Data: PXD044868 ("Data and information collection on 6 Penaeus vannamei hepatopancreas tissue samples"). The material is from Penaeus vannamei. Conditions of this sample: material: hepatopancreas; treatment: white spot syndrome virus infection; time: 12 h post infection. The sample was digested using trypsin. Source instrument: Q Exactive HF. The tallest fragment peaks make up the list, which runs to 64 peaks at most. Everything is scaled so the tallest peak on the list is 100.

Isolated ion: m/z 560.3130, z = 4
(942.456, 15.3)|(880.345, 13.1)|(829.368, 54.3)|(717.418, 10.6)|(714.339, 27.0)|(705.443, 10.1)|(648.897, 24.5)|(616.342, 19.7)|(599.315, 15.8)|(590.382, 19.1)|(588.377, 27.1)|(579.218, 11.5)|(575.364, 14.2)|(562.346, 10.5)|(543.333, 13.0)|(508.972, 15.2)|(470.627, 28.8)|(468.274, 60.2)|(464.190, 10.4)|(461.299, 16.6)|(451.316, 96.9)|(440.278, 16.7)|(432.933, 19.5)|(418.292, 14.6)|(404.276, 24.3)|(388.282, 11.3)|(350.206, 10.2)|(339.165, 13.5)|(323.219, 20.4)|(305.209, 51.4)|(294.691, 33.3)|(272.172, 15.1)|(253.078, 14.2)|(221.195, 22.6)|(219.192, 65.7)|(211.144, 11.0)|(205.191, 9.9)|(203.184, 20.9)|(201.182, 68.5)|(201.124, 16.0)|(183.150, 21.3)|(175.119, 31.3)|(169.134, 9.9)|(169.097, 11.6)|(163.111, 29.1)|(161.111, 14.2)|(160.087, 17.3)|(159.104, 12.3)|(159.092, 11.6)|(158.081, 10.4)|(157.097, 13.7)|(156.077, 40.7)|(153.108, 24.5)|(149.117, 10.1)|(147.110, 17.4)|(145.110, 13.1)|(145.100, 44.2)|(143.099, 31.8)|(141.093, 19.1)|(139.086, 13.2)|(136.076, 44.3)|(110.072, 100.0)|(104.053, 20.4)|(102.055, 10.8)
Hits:
  [+304.2054]-YMDN[+0.9840]IFK[+304.2054]EHK[+304.2054] [very strong]
Modified residues: an iTRAQ 8-plex tag on the N-terminus, deamidation on N4, an iTRAQ 8-plex tag on K7 and an iTRAQ 8-plex tag on K10 | Molecular formula: C81[13C]21H160N23[15N]3O27S | Calculated monoisotopic mass: 2237.2283 Da | Mass error: -2.4 ppm | Cleavages seen: 9 of 9 | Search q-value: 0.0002 | Precursor neutral mass: 2237.223 Da
Fragment ions: 451.316 y1, 588.377 y2, 294.691 y2 2+, 717.418 y3, 575.364 y4 2+, 648.897 y5 2+, 432.933 y5 3+, 705.443 y6 2+, 470.627 y6 3+, 508.972 y7 3+, 468.274 b1, 599.315 b2, 714.339 b3, 829.368 b4, 942.456 b5, 350.206 y3-H2O 2+, 440.278 a1, 562.346 internal K[+304.2054]E, 102.055 imm(E), 104.053 imm(M), 110.072 imm(H), 136.076 imm(Y), 305.209 whole tag